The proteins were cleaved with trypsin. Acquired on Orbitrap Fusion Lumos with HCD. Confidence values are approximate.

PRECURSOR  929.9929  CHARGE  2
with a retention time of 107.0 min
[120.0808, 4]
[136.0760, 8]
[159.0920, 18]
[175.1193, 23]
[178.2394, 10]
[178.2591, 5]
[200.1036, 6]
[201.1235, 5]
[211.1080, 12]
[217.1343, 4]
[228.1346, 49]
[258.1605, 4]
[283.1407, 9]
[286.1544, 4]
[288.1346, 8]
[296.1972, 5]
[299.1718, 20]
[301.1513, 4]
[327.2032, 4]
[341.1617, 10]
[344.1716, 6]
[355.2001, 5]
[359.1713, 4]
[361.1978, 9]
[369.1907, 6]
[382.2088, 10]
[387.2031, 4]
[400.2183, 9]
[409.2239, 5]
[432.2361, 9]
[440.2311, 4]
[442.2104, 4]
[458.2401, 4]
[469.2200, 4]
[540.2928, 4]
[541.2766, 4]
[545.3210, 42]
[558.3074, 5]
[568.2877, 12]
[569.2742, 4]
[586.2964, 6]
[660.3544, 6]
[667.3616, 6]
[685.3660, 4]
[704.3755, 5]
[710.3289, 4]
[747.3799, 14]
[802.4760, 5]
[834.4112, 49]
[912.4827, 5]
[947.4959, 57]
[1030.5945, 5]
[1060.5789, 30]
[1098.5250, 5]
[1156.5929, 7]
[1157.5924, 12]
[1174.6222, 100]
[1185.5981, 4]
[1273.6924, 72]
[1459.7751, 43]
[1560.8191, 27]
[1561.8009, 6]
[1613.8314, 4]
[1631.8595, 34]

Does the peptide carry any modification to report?
None to report.

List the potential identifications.
VQATWVNLLSSDLAWR, firm, 99%

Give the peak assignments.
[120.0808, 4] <none>
[136.0760, 8] <none>
[159.0920, 18] <W immonium>
[175.1193, 23] <y1>
[178.2394, 10] <none>
[178.2591, 5] <none>
[200.1036, 6] <internal-QA>
[201.1235, 5] <internal-LS>
[211.1080, 12] <b2-NH3>
[217.1343, 4] <none>
[228.1346, 49] <b2>
[258.1605, 4] <internal-WV-CO>
[283.1407, 9] <internal-QAT-H2O>
[286.1544, 4] <internal-WV>
[288.1346, 8] <internal-TW>
[296.1972, 5] <none>
[299.1718, 20] <b3>
[301.1513, 4] <internal-QAT>
[327.2032, 4] <internal-VNL>
[341.1617, 10] <internal-ATW-H2O>
[344.1716, 6] <y2-NH3>
[355.2001, 5] <none>
[359.1713, 4] <internal-ATW>
[361.1978, 9] <y2>
[369.1907, 6] <internal-TWV-H2O>
[382.2088, 10] <b4-H2O>
[387.2031, 4] <internal-TWV>
[400.2183, 9] <b4>
[409.2239, 5] <none>
[432.2361, 9] <y3>
[440.2311, 4] <none>
[442.2104, 4] <none>
[458.2401, 4] <internal-ATWV>
[469.2200, 4] <none>
[540.2928, 4] <none>
[541.2766, 4] <none>
[545.3210, 42] <y4>
[558.3074, 5] <a5>
[568.2877, 12] <b5-H2O>
[569.2742, 4] <b5-NH3>
[586.2964, 6] <b5>
[660.3544, 6] <none>
[667.3616, 6] <b6-H2O>
[685.3660, 4] <b6>
[704.3755, 5] <none>
[710.3289, 4] <none>
[747.3799, 14] <y6>
[802.4760, 5] <none>
[834.4112, 49] <y7>
[912.4827, 5] <none>
[947.4959, 57] <y8>
[1030.5945, 5] <none>
[1060.5789, 30] <y9>
[1098.5250, 5] <none>
[1156.5929, 7] <none>
[1157.5924, 12] <y10-NH3>
[1174.6222, 100] <y10>
[1185.5981, 4] <none>
[1273.6924, 72] <y11>
[1459.7751, 43] <y12>
[1560.8191, 27] <y13>
[1561.8009, 6] <none>
[1613.8314, 4] <y14-H2O>
[1631.8595, 34] <y14>